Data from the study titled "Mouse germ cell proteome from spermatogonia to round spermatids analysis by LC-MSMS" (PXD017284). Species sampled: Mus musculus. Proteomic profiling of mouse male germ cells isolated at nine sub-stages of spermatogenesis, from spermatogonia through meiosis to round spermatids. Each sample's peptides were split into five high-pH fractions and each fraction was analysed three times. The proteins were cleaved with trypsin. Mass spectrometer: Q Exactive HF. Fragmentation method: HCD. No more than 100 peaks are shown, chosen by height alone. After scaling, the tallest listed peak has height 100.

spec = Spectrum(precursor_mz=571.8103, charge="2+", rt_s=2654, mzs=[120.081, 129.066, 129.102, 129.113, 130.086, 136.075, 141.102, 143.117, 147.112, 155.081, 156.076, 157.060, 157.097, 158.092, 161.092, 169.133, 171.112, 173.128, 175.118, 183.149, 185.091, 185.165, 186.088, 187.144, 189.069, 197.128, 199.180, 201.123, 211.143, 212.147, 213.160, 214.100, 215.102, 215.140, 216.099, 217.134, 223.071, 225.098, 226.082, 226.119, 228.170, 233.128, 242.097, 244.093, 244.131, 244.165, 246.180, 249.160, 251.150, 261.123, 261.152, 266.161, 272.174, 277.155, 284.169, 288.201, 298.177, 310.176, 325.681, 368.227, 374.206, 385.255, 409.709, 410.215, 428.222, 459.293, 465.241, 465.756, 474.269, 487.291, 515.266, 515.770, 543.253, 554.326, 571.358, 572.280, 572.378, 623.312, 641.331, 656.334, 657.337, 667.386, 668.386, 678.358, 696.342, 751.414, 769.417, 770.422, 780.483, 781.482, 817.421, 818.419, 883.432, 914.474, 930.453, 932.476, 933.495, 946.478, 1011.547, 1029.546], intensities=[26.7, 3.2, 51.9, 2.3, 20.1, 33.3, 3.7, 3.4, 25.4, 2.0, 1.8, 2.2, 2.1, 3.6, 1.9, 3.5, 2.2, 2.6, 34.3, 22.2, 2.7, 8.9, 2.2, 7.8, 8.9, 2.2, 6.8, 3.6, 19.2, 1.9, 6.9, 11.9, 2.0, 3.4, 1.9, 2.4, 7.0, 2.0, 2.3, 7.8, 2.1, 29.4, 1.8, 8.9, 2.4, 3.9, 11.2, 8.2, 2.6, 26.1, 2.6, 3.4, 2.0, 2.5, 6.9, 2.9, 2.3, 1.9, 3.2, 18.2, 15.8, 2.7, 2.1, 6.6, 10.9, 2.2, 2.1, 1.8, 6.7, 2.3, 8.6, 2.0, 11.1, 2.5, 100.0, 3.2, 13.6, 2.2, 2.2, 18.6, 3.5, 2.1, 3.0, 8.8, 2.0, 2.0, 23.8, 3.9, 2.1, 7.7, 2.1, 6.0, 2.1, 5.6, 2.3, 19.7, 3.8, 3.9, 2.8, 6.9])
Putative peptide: LPYLIDGSHK
Reliability: very high, 99%
Chemical formula: C53H83N13O15; Calculated monoisotopic mass: 1141.6132 Da; Share of listed intensity explained: 39%; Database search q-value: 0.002; Cleavage: one end was not made by the enzyme
Marked peaks: 129.102 y1-H2O, 136.075 immonium Y, 147.112 y1, 769.417 y7, 183.149 a2, 130.086 y1-NH3, 932.476 y8, 211.143 b2, 656.334 y6, 374.206 b3, 543.253 y5, 428.222 y4, 515.266 y9(2+), 284.169 y2, 1029.546 y9, 410.215 y4-H2O, 914.474 y8-H2O, 770.422 y7 iso1, 657.337 y6 iso1, 266.161 y2-H2O, 487.291 b4, 459.293 a4, 751.414 y7-H2O, 515.770 y9(2+) iso1, 212.147 b2 iso1